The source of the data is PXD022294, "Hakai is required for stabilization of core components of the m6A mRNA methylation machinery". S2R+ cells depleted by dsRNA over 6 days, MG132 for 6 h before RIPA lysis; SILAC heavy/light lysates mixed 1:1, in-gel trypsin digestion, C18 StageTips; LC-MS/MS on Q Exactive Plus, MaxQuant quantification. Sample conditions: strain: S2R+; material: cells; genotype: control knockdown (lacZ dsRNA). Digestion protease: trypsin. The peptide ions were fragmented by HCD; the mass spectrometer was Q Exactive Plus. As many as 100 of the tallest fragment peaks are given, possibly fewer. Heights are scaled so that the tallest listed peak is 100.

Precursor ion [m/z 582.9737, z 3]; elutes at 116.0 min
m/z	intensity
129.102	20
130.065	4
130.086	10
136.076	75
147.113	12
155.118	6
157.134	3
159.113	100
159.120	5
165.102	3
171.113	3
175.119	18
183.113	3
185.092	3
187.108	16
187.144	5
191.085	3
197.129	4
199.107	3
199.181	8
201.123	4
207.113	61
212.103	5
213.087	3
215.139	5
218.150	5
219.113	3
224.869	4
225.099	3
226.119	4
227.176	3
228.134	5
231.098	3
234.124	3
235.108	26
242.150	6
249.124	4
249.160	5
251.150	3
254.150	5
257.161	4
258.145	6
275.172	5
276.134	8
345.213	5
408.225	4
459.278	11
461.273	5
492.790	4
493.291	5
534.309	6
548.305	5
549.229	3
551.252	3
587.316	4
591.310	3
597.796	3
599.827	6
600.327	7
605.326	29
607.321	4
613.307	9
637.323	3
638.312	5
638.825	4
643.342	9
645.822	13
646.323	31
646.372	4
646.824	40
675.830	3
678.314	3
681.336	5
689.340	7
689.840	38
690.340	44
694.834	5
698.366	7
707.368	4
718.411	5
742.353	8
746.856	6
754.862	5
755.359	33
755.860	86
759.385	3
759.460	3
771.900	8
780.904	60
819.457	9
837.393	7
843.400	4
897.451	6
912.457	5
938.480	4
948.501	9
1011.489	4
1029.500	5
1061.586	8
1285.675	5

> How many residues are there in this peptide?
Residue count: 16.

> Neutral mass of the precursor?
Applying (m/z − 1.00728) × 3 yields 1745.899 Da.

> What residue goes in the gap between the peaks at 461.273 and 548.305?
The distance between the peaks is 87.032, which fits the residue mass of serine (S), 87.032.

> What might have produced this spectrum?
SVFQSHLETLGSSVQK
Assignment confidence: confident

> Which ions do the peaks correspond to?
159.113 a2; 780.904 y14^2+; 605.326 y6; 129.102 y1-H2O; 187.108 b2; 147.113 y1; 130.086 y1-NH3; 819.457 y8; 948.501 y9; 643.342 y12^2+; 1061.586 y10; 771.900 y14-H2O^2+; 600.327 y11^2+ 13C; 698.366 y13-H2O^2+; 599.827 y11^2+; 258.145 y2-NH3; 1285.675 y12; 548.305 y5; 275.172 y2; 718.411 y7; 461.273 y4; 1029.500 b9; 257.161 y2-H2O; 1011.489 b9-H2O; 587.316 y6-H2O; 707.368 y13^2+